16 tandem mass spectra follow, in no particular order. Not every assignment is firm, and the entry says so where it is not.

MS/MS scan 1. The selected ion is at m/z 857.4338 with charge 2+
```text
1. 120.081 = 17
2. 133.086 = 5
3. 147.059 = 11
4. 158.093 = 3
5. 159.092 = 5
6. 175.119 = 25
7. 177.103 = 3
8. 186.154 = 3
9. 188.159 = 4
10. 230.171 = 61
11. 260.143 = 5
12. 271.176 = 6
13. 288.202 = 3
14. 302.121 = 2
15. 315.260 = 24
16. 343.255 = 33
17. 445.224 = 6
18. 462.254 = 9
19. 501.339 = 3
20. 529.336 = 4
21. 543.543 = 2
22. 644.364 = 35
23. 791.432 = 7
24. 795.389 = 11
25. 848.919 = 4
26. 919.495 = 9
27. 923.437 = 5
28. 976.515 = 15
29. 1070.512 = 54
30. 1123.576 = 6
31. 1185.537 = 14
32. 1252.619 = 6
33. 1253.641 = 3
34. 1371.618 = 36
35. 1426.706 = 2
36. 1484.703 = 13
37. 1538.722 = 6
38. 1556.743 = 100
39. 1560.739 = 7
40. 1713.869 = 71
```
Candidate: [+229.1629]-LWDFQGFEC[+71.0371]IR
Reliability: very high
PTMs: a TMT 6/10/11-plex tag on the N-terminus and propionamide on C9 | Theoretical neutral mass: 1712.8548 Da | Share of listed intensity explained: 74% | Protein match: Platelet-activating factor acetylhydrolase IB subunit beta (Pafah1b1, P63005) | Residues: 176-186 | Protein's organism: Mus musculus
Peak identities: 1713.87 (parent); 230.17 (tag ion); 1070.51 (y8); 1371.62 (y10); 644.36 (b3); 343.26 (b1); 175.12 (y1); 315.26 (a1); 120.08 (imm F); 976.52 (b6); 1185.54 (y9); 795.39 (y6); 462.25 (y3); 919.50 (b5); 791.43 (b4); 445.22 (y3-NH3); 1252.62 (b8); 271.18 (y2-NH3); 1123.58 (b7); 159.09 (imm W); 923.44 (y7); 529.34 (b2); 848.92 (parent-NH3^2+); 501.34 (a2); 288.20 (y2); 158.09 (y1-NH3)

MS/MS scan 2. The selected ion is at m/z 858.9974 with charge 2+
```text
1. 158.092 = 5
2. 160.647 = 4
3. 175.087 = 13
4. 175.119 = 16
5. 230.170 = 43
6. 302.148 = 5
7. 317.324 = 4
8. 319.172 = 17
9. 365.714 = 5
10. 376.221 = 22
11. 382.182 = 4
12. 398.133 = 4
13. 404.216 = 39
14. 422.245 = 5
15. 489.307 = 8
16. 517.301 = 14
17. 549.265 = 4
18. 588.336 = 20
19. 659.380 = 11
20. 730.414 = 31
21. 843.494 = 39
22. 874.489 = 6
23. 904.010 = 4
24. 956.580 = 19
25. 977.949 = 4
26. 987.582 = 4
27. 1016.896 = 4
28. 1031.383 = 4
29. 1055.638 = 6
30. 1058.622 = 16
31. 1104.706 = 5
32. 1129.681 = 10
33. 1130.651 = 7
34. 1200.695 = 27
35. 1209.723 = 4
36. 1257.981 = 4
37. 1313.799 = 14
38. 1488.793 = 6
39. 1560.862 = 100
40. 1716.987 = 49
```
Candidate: [+229.1629]-C[+71.0371]LAAALIVLTESGR
Reliability: very high
PTMs: a TMT 6/10/11-plex tag on the N-terminus and propionamide on C1 | Theoretical neutral mass: 1715.9807 Da | Share of listed intensity explained: 66% | Protein match: Isoform M1 of Pyruvate kinase PKM (Pkm, P52480-2) | Residues: 423-436 | Protein's organism: Mus musculus
Peak identities: 1716.99 (parent); 230.17 (tag ion); 843.49 (b6); 404.22 (b1); 730.41 (b5); 1200.70 (y12); 376.22 (a1); 588.34 (b3); 956.58 (b7); 319.17 (y3); 175.12 (y1); 1058.62 (y10); 517.30 (b2); 659.38 (b4); 489.31 (a2); 874.49 (y8); 1055.64 (b8); 158.09 (y1-NH3); 302.15 (y3-NH3); 549.27 (y5); 987.58 (y9)

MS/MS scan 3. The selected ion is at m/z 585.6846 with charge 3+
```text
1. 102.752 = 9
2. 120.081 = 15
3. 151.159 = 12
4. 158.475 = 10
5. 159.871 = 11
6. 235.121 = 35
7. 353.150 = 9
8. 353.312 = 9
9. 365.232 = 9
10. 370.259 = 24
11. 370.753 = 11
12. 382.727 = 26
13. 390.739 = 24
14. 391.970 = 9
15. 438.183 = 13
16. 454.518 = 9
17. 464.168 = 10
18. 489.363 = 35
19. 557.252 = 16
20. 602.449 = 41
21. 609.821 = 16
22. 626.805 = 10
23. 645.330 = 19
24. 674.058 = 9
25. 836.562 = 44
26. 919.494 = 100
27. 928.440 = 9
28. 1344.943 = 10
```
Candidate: [+229.1629]-LFWAGDPHLIK[+229.1629]
Reliability: high
PTMs: a TMT 6/10/11-plex tag on the N-terminus and a TMT 6/10/11-plex tag on K11 | Theoretical neutral mass: 1754.0285 Da | Share of listed intensity explained: 53% | Protein match: Neuroblastoma amplified sequence (Nbas, E9Q411) | Residues: 1839-1849 | Protein's organism: Mus musculus
Peak identities: 919.49 (b6); 836.56 (y5); 602.45 (y3); 489.36 (y2); 235.12 (internal-PH); 370.26 (y4^2+); 120.08 (imm F)

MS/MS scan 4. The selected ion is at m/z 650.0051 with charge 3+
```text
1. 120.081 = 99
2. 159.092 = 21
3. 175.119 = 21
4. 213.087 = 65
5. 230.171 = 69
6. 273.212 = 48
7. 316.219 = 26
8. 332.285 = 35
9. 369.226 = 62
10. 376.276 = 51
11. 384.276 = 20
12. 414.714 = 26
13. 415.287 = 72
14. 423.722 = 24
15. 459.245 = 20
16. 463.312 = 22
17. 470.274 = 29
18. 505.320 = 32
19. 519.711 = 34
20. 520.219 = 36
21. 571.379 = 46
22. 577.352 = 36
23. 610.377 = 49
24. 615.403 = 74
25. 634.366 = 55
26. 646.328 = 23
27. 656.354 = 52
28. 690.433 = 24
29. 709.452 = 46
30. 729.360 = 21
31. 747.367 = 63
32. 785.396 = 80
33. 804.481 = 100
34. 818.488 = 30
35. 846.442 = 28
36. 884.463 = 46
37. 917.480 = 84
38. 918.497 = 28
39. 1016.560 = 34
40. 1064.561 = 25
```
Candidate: [+229.1629]-DVSDTVAFVEWTPPR
Reliability: very high
PTMs: a TMT 6/10/11-plex tag on the N-terminus | Theoretical neutral mass: 1946.9941 Da | Share of listed intensity explained: 41% | Protein match: Tenascin-R (Tnr, Q8BYI9) | Residues: 514-528 | Protein's organism: Mus musculus
Peak identities: 120.08 (imm F); 917.48 (b7); 785.40 (y6); 230.17 (tag ion); 747.37 (b5); 369.23 (y3); 656.35 (y5); 884.46 (y7); 470.27 (y4); 846.44 (b6); 1064.56 (b8); 646.33 (b4); 175.12 (y1); 159.09 (imm W); 729.36 (b5-H2O)

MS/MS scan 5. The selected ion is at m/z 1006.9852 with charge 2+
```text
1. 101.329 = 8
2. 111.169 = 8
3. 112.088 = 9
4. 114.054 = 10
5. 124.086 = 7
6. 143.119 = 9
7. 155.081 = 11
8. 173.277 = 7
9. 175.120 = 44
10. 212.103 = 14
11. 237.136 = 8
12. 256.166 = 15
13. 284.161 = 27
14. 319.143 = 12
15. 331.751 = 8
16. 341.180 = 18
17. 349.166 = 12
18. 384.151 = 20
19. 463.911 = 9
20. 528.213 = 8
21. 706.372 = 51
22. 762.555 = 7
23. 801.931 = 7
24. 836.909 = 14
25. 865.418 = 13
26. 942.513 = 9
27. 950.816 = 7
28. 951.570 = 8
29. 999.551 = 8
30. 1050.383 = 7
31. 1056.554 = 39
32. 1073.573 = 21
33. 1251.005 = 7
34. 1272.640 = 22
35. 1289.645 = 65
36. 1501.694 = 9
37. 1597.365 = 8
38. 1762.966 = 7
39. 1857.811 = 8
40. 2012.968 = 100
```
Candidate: [+42.0106]-AGLGPGGGDSEGGPRPLFC[+71.0371]R
Reliability: high
PTMs: acetylation on the N-terminus and propionamide on C19 | Theoretical neutral mass: 2011.9534 Da | Share of listed intensity explained: 73%
Peak identities: 2012.97 (parent); 1289.65 (y11); 706.37 (y5); 175.12 (y1); 1056.55 (y9-NH3); 284.16 (b3); 1073.57 (y9); 384.15 (internal-PGGGD); 341.18 (b4); 256.17 (a3); 836.91 (y16^2+); 212.10 (internal-GPG); 865.42 (y17^2+); 349.17 (y2); 155.08 (internal-GP); 114.05 (b1); 942.51 (y7-NH3); 1501.69 (y14-NH3); 112.09 (imm R-NH3)

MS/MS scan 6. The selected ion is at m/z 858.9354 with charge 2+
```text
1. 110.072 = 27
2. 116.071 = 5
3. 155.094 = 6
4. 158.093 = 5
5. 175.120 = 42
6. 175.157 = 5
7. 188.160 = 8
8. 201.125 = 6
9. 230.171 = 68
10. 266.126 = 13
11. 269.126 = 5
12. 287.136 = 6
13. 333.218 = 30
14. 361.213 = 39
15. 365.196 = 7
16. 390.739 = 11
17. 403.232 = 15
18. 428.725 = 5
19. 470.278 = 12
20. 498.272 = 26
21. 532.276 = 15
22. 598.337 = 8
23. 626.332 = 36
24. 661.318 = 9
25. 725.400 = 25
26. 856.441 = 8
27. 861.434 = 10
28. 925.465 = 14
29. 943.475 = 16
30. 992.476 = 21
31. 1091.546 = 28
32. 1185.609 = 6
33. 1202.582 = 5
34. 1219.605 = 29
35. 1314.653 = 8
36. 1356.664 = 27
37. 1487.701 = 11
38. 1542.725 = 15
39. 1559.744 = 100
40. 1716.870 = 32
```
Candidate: [+229.1629]-MHQVMSIEEVER
Reliability: very high
PTMs: a TMT 6/10/11-plex tag on the N-terminus | Theoretical neutral mass: 1715.8538 Da | Share of listed intensity explained: 77% | Protein match: Charged multivesicular body protein 6 (Chmp6, P0C0A3) | Residues: 114-125 | Protein's organism: Mus musculus
Peak identities: 230.17 (tag ion); 175.12 (y1); 361.21 (b1); 626.33 (b3); 1716.87 (parent); 333.22 (a1); 1219.61 (y10); 1091.55 (y9); 110.07 (imm H); 1356.66 (y11); 498.27 (b2); 725.40 (b4); 992.48 (y8); 943.48 (b6); 403.23 (y3); 532.28 (y4); 925.47 (b6-H2O); 266.13 (internal-HQ); 470.28 (a2); 861.43 (y7); 661.32 (y5); 598.34 (a3); 856.44 (b5); 1314.65 (b9); 365.20 (internal-HQV); 287.14 (y2-NH3); 1185.61 (b8); 201.13 (internal-SI); 1202.58 (y10-NH3); 158.09 (y1-NH3)

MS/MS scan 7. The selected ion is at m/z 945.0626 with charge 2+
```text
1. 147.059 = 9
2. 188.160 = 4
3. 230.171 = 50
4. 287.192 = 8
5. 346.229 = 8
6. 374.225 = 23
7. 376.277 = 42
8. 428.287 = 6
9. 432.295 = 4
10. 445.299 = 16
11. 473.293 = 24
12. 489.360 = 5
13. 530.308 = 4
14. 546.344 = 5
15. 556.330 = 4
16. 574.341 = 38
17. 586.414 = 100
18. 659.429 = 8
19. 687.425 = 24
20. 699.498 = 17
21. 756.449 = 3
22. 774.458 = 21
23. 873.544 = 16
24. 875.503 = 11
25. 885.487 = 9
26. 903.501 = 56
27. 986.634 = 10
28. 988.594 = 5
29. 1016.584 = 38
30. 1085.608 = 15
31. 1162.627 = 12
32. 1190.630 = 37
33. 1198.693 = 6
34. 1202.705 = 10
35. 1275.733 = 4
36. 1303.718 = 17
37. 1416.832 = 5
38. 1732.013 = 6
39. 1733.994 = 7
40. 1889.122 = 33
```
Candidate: [+229.1629]-GSVTLSEIC[+71.0371]LPLK[+229.1629]
Reliability: very high
PTMs: a TMT 6/10/11-plex tag on the N-terminus, propionamide on C9 and a TMT 6/10/11-plex tag on K13 | Theoretical neutral mass: 1888.1109 Da | Share of listed intensity explained: 89% | Protein match: Anillin (Anln, Q8K298) | Residues: 799-811 | Protein's organism: Mus musculus
Peak identities: 586.41 (y3); 903.50 (b7); 230.17 (tag ion); 376.28 (y1); 574.34 (b4); 1016.58 (b8); 1190.63 (b9); 1889.12 (parent); 687.43 (b5); 473.29 (b3); 374.23 (b2); 774.46 (b6); 699.50 (y4); 1303.72 (b10); 445.30 (a3); 873.54 (y5); 875.50 (a7); 1202.71 (y8); 986.63 (y6); 885.49 (b7-H2O); 287.19 (b1); 659.43 (a5); 346.23 (a2); 988.59 (a8); 1416.83 (y10); 489.36 (y2); 546.34 (a4); 556.33 (b4-H2O); 756.45 (b6-H2O)

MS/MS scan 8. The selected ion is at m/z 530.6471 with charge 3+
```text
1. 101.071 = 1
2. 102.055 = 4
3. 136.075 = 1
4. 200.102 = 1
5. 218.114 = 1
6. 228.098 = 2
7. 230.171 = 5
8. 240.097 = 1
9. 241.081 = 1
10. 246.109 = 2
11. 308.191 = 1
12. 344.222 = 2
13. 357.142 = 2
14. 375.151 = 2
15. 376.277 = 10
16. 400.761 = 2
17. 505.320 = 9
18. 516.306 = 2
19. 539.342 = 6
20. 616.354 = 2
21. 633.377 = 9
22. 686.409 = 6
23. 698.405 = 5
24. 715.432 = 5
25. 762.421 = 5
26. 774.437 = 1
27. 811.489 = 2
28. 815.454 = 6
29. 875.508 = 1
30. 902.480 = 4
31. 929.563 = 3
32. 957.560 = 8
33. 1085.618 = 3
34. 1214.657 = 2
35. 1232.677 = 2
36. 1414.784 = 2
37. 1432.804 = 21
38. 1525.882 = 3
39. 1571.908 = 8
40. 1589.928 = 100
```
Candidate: [+229.1629]-RVTELEQEK[+229.1629]
Reliability: very high
PTMs: a TMT 6/10/11-plex tag on the N-terminus and a TMT 6/10/11-plex tag on K9 | Theoretical neutral mass: 1588.9190 Da | Share of listed intensity explained: 68% | Protein match: Unconventional myosin-Va (Myo5a, Q99104) | Residues: 1161-1169 | Protein's organism: Mus musculus
Peak identities: 1589.93 (parent); 376.28 (y1); 505.32 (y2); 633.38 (y3); 957.56 (b6); 698.41 (b4-NH3); 715.43 (b4); 762.42 (y4); 230.17 (tag ion); 102.06 (imm E); 1085.62 (b7); 929.56 (a6); 616.35 (y3-NH3); 811.49 (b5-NH3); 1214.66 (b8); 101.07 (imm Q); 875.51 (y5); 308.19 (y3-H2O^2+)

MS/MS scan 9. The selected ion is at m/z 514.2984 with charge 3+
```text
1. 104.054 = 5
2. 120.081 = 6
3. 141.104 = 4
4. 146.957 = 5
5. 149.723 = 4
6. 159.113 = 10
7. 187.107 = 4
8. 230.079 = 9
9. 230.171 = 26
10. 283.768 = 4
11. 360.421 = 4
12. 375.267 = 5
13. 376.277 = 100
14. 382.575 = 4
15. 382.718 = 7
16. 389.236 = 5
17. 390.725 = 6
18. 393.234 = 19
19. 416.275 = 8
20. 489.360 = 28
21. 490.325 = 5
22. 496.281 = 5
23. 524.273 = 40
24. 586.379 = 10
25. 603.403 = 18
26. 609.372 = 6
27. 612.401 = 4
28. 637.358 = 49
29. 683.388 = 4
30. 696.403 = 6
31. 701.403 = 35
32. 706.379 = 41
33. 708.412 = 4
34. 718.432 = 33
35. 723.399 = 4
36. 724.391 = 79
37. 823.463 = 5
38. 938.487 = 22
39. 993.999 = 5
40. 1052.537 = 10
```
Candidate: [+229.1629]-YMLSVDNLK[+229.1629]
Reliability: very high
PTMs: a TMT 6/10/11-plex tag on the N-terminus and a TMT 6/10/11-plex tag on K9 | Theoretical neutral mass: 1539.8736 Da | Share of listed intensity explained: 85% | Protein match: Dynamin-1 (Dnm1, P39053) | Residues: 563-571 | Protein's organism: Mus musculus
Peak identities: 376.28 (y1); 724.39 (b4); 637.36 (b3); 706.38 (b4-H2O); 524.27 (b2); 701.40 (y4-NH3); 718.43 (y4); 489.36 (y2); 230.17 (tag ion); 938.49 (b6); 393.23 (b1); 603.40 (y3); 159.11 (internal-SV-CO); 586.38 (y3-NH3); 1052.54 (b7); 230.08 (internal-DN); 823.46 (b5); 104.05 (imm M); 496.28 (a2); 187.11 (internal-SV)

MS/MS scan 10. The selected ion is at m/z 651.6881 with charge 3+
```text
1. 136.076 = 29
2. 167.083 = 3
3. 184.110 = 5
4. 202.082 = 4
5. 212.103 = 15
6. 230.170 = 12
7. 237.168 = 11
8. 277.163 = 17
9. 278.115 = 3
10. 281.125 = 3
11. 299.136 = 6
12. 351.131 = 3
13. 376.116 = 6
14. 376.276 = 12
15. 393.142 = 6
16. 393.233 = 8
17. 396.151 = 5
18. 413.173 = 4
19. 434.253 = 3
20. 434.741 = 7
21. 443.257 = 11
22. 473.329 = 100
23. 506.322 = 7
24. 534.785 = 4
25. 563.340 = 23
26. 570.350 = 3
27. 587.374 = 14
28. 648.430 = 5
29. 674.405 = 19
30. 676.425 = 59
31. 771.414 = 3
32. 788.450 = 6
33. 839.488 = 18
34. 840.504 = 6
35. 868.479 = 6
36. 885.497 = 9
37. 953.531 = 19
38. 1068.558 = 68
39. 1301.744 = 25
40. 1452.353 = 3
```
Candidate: [+229.1629]-YLGLYNDPNSNPK[+229.1629]
Reliability: very high
PTMs: a TMT 6/10/11-plex tag on the N-terminus and a TMT 6/10/11-plex tag on K13 | Theoretical neutral mass: 1952.0409 Da | Share of listed intensity explained: 87% | Protein match: Electrogenic aspartate/glutamate antiporter SLC25A12, mitochondrial (Slc25a12, Q8BH59) | Residues: 43-55 | Protein's organism: Mus musculus
Peak identities: 473.33 (y2); 1068.56 (b7); 676.43 (b4); 136.08 (imm Y); 563.34 (b3); 674.41 (y4); 953.53 (b6); 839.49 (b5); 212.10 (internal-PN); 587.37 (y3); 230.17 (tag ion); 376.28 (y1); 237.17 (y2^2+); 443.26 (y6^2+); 885.50 (y6); 393.23 (b1); 434.74 (y6-NH3^2+); 506.32 (b2); 299.14 (internal-PNS); 788.45 (y5); 868.48 (y6-NH3); 393.14 (internal-YND); 648.43 (a4); 184.11 (internal-PN-CO); 202.08 (internal-NS); 281.13 (internal-PNS-H2O); 771.41 (y5-NH3); 278.12 (internal-YN); 434.25 (y6-H2O^2+); 570.35 (y3-NH3)

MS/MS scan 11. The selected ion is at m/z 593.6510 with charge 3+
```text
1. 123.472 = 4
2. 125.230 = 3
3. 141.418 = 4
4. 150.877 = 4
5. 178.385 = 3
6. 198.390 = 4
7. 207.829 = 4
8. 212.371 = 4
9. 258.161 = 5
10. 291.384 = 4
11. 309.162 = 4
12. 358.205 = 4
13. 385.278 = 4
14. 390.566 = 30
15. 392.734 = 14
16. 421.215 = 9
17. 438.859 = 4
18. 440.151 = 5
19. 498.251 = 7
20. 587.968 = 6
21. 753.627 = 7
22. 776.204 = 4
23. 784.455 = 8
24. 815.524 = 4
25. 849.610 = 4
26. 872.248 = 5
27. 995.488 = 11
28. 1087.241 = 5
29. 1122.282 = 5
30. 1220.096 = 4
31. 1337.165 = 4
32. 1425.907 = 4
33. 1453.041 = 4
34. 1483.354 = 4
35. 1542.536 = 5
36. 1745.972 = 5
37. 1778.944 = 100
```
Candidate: [+229.1629]-RATPEPGPESGQAPR
Reliability: low
Peak identities: 1778.94 (parent); 392.73 (b5^2+); 995.49 (y10); 421.22 (y8^2+); 784.46 (b5); 498.25 (y10^2+); 587.97 (parent-NH3^3+)

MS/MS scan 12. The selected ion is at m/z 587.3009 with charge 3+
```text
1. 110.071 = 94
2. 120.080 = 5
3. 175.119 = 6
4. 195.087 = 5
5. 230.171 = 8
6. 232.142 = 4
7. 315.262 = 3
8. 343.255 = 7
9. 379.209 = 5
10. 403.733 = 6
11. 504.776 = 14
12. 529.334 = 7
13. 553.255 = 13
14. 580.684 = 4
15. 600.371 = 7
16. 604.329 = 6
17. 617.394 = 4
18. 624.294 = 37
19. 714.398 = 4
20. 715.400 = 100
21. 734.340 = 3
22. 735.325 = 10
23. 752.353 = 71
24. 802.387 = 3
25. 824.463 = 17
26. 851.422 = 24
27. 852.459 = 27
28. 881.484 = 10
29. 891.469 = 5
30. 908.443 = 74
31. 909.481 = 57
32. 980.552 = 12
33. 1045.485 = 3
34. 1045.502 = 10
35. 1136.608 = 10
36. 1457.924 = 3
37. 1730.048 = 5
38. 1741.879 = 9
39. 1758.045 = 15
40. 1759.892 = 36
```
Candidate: [+229.1629]-LWADHGVQAC[+71.0371]FGR
Reliability: very high
PTMs: a TMT 6/10/11-plex tag on the N-terminus and propionamide on C10 | Theoretical neutral mass: 1758.8827 Da | Share of listed intensity explained: 91% | Protein match: Guanine nucleotide-binding protein G(i) subunit alpha-2 (Gnai2, P08752) | Residues: 131-143 | Protein's organism: Mus musculus
Peak identities: 715.40 (b4); 110.07 (imm H); 908.44 (y8); 752.35 (y6); 909.48 (b6); 624.29 (y5); 1759.89 (parent); 852.46 (b5); 851.42 (y7); 824.46 (a5); 504.78 (b7^2+); 553.26 (y4); 1136.61 (b8); 881.48 (a6); 735.33 (y6-NH3); 1045.50 (y9); 230.17 (tag ion); 600.37 (b3); 343.26 (b1); 529.33 (b2); 175.12 (y1); 604.33 (b9^2+); 379.21 (y3); 195.09 (internal-HG); 891.47 (b6-H2O); 120.08 (imm F); 232.14 (y2); 315.26 (a1)

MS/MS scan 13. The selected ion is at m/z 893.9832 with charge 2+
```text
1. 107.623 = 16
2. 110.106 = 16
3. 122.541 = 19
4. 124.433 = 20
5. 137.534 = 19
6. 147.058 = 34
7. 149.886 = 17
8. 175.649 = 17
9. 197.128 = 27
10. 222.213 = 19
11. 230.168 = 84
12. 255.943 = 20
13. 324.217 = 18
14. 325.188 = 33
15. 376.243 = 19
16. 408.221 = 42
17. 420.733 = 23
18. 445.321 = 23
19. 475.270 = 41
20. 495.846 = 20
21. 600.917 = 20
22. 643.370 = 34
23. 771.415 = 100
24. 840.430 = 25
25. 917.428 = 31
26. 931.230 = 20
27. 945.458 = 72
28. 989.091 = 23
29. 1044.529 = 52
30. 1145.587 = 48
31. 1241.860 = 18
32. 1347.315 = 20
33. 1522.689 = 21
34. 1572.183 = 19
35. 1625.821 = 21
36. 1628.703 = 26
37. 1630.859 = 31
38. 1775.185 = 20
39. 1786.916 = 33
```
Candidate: [+229.1629]-ASSPAQC[+71.0371]VTPVQTVV
Reliability: high
PTMs: a TMT 6/10/11-plex tag on the N-terminus and propionamide on C7 | Theoretical neutral mass: 1785.9498 Da | Share of listed intensity explained: 40%
Peak identities: 771.42 (b6); 230.17 (tag ion); 945.46 (b7); 1044.53 (b8); 1145.59 (b9); 475.27 (b3); 643.37 (b5); 325.19 (internal-PVQ)

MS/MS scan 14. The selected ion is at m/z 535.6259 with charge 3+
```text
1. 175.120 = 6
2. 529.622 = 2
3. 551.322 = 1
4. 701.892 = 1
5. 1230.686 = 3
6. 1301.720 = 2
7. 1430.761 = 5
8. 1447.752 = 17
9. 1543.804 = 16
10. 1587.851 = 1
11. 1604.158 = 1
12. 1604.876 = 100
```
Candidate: [+229.1629]-K[+229.1629]QQEEEAER
Reliability: high
PTMs: a TMT 6/10/11-plex tag on the N-terminus and a TMT 6/10/11-plex tag on K1 | Theoretical neutral mass: 1603.8571 Da | Share of listed intensity explained: 77% | Protein match: Unconventional myosin-VI (Myo6, Q64331) | Residues: 917-925 | Protein's organism: Mus musculus
Peak identities: 1604.88 (parent); 175.12 (y1); 1430.76 (b8); 1230.69 (b6); 529.62 (parent-H2O^3+); 1301.72 (b7); 551.32 (b5^2+)

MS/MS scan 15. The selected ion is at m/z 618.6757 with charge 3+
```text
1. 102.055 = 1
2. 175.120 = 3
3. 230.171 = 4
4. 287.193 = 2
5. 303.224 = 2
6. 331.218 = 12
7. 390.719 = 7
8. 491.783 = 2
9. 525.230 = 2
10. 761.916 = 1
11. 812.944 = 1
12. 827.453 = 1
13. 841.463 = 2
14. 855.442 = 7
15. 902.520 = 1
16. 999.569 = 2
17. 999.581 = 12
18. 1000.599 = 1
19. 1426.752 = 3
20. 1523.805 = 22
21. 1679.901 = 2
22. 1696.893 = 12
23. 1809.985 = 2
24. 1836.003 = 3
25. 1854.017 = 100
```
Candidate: [+229.1629]-TPPGSGEPPK[+229.1629]SGER
Reliability: high
PTMs: a TMT 6/10/11-plex tag on the N-terminus and a TMT 6/10/11-plex tag on K10 | Theoretical neutral mass: 1853.0049 Da | Share of listed intensity explained: 84% | Protein match: Microtubule-associated protein tau (Mapt, P10637) | Residues: 473-486 | Protein's organism: Mus musculus
Peak identities: 1854.02 (parent); 1523.81 (y13); 999.58 (y7); 331.22 (b1); 855.44 (b7); 230.17 (tag ion); 1426.75 (y12); 175.12 (y1); 525.23 (internal-PPGSGE); 491.78 (y7-NH3^2+); 303.22 (a1); 1679.90 (b13); 102.06 (imm E); 827.45 (a7); 902.52 (y6)

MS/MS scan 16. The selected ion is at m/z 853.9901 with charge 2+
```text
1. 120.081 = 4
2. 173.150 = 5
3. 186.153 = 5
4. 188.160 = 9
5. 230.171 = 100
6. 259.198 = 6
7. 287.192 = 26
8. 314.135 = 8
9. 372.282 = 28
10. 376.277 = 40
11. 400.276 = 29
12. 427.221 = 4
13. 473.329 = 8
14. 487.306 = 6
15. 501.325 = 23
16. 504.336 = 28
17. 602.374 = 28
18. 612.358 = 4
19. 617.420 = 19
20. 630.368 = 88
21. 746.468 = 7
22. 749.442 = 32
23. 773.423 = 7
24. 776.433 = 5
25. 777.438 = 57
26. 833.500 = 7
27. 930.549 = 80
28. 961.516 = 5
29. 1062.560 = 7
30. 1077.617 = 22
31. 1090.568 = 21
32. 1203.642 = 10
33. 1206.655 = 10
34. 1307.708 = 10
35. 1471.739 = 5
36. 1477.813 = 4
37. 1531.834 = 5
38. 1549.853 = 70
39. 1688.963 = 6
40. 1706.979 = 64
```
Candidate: [+229.1629]-GLTEFPSELQK[+229.1629]
Reliability: very high
PTMs: a TMT 6/10/11-plex tag on the N-terminus and a TMT 6/10/11-plex tag on K11 | Theoretical neutral mass: 1705.9656 Da | Share of listed intensity explained: 86% | Protein match: Leucine-rich repeat-containing protein 57 (Lrrc57, Q9D1G5) | Residues: 25-35 | Protein's organism: Mus musculus
Peak identities: 230.17 (tag ion); 630.37 (b4); 930.55 (y6); 1706.98 (parent); 777.44 (b5); 376.28 (y1); 749.44 (a5); 400.28 (b2); 372.28 (a2); 602.37 (a4); 504.34 (y2); 287.19 (b1); 501.33 (b3); 1077.62 (y7); 1090.57 (b8); 617.42 (y3); 1206.66 (y8); 1307.71 (y9); 1203.64 (b9); 473.33 (a3); 314.14 (internal-PSE); 833.50 (y5); 746.47 (y4); 259.20 (a1); 487.31 (y2-NH3); 961.52 (b7); 612.36 (b4-H2O); 427.22 (internal-PSEL); 120.08 (imm F)

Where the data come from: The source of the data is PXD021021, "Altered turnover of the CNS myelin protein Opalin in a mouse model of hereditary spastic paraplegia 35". This sample is of Mus musculus origin. The study asks how loss of fatty acid 2-hydroxylase (FA2H), the cause of spastic paraplegia 35, changes the protein make-up of central nervous system myelin. Brain myelin from wild-type and FA2H knockout mice aged 6, 13 and 17 months was compared by TMT-labelled quantitative proteomics. Proteins were proteolysed with trypsin. Instrument for these spectra: LTQ Orbitrap Velos. Multiply charged fragments may be listed at their singly charged m/z, since the data were charge-deconvoluted.